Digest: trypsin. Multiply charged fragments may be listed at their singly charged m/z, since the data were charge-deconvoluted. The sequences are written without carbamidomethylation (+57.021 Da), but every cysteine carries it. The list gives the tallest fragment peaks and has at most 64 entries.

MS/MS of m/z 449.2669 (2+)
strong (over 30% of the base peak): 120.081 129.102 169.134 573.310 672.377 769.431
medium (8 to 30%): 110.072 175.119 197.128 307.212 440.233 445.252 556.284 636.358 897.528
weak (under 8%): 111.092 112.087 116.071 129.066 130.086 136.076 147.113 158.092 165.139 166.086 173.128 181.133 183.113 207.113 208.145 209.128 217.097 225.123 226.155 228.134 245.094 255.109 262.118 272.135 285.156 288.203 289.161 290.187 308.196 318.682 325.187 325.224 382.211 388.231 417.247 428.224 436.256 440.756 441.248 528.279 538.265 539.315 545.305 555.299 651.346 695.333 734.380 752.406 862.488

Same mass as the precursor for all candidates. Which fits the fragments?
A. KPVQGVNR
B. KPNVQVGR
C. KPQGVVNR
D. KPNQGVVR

A; KPVQGVNR. Matching b and y ions: 9 for A, 4 for B, 6 for C and 4 for D.

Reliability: secure, 99%
Annotation:
m/z 112.087: imm(R-NH3)
m/z 158.092: y1-NH3
m/z 169.134: internal PV-CO
m/z 175.119: y1
m/z 197.128: internal PV
m/z 208.145: b2-H2O
m/z 209.128: b2-NH3
m/z 226.155: b2
m/z 228.134: internal VQ
m/z 272.135: y2-NH3
m/z 285.156: internal VQG
m/z 289.161: y2
m/z 307.212: b3-H2O
m/z 308.196: b3-NH3
m/z 325.187: internal PVQ
m/z 325.224: b3
m/z 382.211: internal PVQG
m/z 388.231: y3
m/z 428.224: y4-NH3
m/z 436.256: b4-NH3
m/z 440.756: prec-NH3 2+
m/z 445.252: y4
m/z 556.284: y5-NH3
m/z 573.310: y5
m/z 672.377: y6
m/z 752.406: y7-NH3
m/z 769.431: y7
m/z 897.528: prec